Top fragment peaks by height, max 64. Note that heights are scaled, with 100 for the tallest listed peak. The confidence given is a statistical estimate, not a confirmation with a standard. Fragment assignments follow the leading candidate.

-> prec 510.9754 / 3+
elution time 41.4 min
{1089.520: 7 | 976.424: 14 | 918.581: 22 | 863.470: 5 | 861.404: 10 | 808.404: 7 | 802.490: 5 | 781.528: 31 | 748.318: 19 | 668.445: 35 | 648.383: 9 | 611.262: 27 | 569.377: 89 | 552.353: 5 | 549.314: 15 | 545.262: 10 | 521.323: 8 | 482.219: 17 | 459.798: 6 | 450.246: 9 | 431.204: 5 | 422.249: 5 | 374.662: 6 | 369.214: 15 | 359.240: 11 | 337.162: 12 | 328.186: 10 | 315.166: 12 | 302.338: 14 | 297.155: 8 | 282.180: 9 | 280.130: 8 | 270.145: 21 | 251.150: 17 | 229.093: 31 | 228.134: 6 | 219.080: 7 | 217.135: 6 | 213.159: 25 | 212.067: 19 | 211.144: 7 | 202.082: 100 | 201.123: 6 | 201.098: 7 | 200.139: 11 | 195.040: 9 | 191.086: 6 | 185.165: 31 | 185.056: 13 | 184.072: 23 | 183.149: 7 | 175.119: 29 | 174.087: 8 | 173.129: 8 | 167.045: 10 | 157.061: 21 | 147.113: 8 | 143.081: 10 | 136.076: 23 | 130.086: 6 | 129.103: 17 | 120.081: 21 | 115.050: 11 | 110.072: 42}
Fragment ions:
mz,ion
110.072,imm H
174.087,a2
175.119,y1
183.149,int. PI-CO
184.072,b2-H2O
185.056,b2-NH3
185.165,int. IV-CO
200.139,int. NI-CO
202.082,b2
211.144,int. PI
213.159,int. IV
228.134,int. NI
251.150,int. HL
282.180,int. PIA
297.155,b3-H2O
315.166,b3
337.162,int. AQH
359.240,y3
450.246,int. AQHL
459.798,y8^2+
552.353,y5-NH3
569.377,y5
668.445,y6
781.528,y7
863.470,b8
918.581,y8
Rank 1: SNIVAQHLVPIALR (prob. 0.99)
Modified residues: none | Elemental formula: C69H119N21O18 | Error: +0.1 ppm | Share of listed intensity explained: 56% | Bond coverage: 8 of 13 | Protein match: Heat repeat family protein / Ser/Thr phosphatase 2A/ 65kDa reg sub A (QR46_4355, A0A132NNK2) | Protein positions: 583-596 | Taxon: Giardia duodenalis | Observed mass: 1529.904 Da | Order taken from the database: S1-N2, V4-Q6, P10-I11, A12-L13
Probable co-eluting peptide: NNIVLDLHEFC[Carbamidomethyl]R (3+), giving b2 229.093, y3 482.219, y4 611.262, y5 748.318, y6 861.404, y7 976.424, y8 1089.520

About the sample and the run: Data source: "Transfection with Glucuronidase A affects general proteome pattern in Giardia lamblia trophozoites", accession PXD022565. Source organism: Giardia duodenalis assemblage B. Digested with trypsin. Spectra were recorded on Q Exactive HF using HCD fragmentation.